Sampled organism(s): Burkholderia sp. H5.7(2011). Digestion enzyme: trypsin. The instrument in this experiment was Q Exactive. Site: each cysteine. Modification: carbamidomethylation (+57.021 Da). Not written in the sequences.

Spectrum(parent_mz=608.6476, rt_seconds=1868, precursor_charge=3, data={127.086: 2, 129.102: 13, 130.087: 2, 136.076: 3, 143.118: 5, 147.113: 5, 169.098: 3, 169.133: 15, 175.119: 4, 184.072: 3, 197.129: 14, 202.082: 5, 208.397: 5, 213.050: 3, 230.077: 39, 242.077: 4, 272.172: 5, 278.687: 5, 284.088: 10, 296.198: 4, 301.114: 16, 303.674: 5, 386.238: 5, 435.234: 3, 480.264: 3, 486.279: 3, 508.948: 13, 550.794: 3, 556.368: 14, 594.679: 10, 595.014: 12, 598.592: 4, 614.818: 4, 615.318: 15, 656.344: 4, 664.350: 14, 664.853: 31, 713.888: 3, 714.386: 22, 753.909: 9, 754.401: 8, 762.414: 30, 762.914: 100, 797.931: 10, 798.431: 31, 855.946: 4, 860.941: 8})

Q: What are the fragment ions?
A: y(1) at 175.12; a(2) at 202.08; b(2)-NH3 at 213.05; b(2) at 230.08; y(2) at 272.17; y(4)++ at 278.69; b(3)-NH3 at 284.09; internal PVV at 296.20; b(3) at 301.11; y(4) at 556.37; y(10)++ at 614.82; y(11)++ at 664.35; y(12)++ at 713.89; y(13)++ at 762.41; y(14)++ at 797.93

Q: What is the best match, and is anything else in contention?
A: NDAPVVEEVAEDKRPR
Chance of being right: 99%

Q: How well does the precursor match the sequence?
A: The mass error is +2.0 ppm, as the calculated m/z is 608.6464.